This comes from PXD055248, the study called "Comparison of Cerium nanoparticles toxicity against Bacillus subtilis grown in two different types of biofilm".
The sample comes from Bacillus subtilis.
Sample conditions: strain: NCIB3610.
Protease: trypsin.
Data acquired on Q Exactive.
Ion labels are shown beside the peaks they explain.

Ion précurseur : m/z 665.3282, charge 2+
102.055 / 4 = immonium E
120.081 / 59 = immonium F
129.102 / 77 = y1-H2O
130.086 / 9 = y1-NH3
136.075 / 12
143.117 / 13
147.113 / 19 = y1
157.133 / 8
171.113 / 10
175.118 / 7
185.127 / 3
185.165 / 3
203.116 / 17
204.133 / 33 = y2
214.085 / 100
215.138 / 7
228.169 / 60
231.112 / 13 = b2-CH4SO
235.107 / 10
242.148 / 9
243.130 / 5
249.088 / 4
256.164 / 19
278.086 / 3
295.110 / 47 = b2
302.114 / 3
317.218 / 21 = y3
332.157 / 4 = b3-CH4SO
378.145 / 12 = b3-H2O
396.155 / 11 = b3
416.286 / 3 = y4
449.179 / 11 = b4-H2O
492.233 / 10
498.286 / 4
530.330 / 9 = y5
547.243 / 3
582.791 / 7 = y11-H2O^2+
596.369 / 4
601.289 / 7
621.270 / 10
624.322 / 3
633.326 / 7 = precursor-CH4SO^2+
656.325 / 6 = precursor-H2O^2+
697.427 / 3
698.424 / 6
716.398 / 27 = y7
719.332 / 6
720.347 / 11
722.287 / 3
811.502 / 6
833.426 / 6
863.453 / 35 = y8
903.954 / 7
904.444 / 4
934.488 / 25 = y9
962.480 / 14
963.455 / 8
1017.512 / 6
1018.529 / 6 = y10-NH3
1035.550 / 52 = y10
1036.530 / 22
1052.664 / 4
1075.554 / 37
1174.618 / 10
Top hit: FM(+15.99)TAFGENVLGK
ID confidence: firm, 99%
Modifications: oxidation on M2
Elemental formula: C60H92N14O18S
Calculated monoisotopic mass: 1328.6435 Da
Intensity explained: 50%
Backbone bonds with an ion: 9 of 11
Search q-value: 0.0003
Precursor neutral mass: 1328.642 Da